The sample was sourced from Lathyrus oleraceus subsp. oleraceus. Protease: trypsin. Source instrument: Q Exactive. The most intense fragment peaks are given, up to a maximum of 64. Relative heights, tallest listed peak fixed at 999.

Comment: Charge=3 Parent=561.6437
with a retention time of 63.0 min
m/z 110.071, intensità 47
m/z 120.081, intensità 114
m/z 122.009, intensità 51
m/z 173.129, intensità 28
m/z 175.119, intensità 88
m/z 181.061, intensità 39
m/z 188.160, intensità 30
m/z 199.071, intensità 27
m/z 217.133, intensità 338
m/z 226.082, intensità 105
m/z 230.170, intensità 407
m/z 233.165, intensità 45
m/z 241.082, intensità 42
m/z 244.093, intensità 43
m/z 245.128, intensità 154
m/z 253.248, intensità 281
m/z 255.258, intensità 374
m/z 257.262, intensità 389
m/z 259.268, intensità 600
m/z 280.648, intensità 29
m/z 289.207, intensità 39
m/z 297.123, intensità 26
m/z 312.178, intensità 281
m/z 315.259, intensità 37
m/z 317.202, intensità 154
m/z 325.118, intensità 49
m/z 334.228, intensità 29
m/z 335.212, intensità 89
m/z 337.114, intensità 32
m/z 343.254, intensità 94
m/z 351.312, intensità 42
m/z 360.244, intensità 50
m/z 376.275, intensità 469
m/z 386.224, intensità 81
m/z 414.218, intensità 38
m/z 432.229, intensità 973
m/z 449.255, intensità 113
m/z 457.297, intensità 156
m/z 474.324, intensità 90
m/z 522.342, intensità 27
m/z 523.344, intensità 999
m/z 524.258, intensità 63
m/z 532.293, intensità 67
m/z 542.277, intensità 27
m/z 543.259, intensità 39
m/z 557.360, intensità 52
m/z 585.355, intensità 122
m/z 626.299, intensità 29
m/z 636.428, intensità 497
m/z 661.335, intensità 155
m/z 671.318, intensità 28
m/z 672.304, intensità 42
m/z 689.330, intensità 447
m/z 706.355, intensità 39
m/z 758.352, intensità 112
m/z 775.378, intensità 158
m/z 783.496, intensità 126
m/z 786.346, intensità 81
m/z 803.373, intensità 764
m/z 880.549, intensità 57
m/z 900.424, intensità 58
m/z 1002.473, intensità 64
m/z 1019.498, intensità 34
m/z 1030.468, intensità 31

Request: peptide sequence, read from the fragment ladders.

Neutral mass 1681.909 Da (precursor m/z 561.6437, 3+).

Stepping through the y ions from the C-terminus, beginning from water plus a proton (19.018):
y1 376.275: +357.257 = K(+229.16)
y2 523.344: +147.069 = F
y3 636.428: +113.084 = L/I
y4 783.496: +147.068 = F
y5 880.549: +97.053 = P
Subtracting the last y ion from MH+: 802.37 = a stretch of undetermined residues

b ladder (N-terminus first), start = proton (1.007):
b1 317.202: +316.195 = S with the terminal +229.16
b2 432.229: +115.027 = D
b4 689.330: +257.101 = a mass that would fit A + W, or E + Q
b5 803.373: +114.043 = N
b6 900.424: +97.051 = P

The steps fix (+229.16)-SD<gap 257.101>NPFLFK(+229.16), where a mass stands for residues that they leave open. Read L as L or I.

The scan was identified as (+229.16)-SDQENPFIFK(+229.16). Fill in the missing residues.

Gap 257.101 -> QE (257.101)
Whole peptide: calculated 1681.908 Da, measured 1681.909.

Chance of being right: 0.99
Matched peaks: 120.081 (immonium F), 217.133 (int PF-CO), 230.170 (tag ion), 244.093 (int DQ), 245.128 (int PF), 289.207 (a1), 317.202 (b1), 376.275 (y1), 414.218 (b2-H2O), 432.229 (b2), 523.344 (y2), 532.293 (a3), 542.277 (b3-H2O), 543.259 (b3-NH3), 636.428 (y3), 661.335 (a4), 671.318 (b4-H2O), 672.304 (b4-NH3), 689.330 (b4), 775.378 (a5), 783.496 (y4), 786.346 (b5-NH3), 803.373 (b5), 880.549 (y5), 900.424 (b6), 1030.468 (b7-NH3)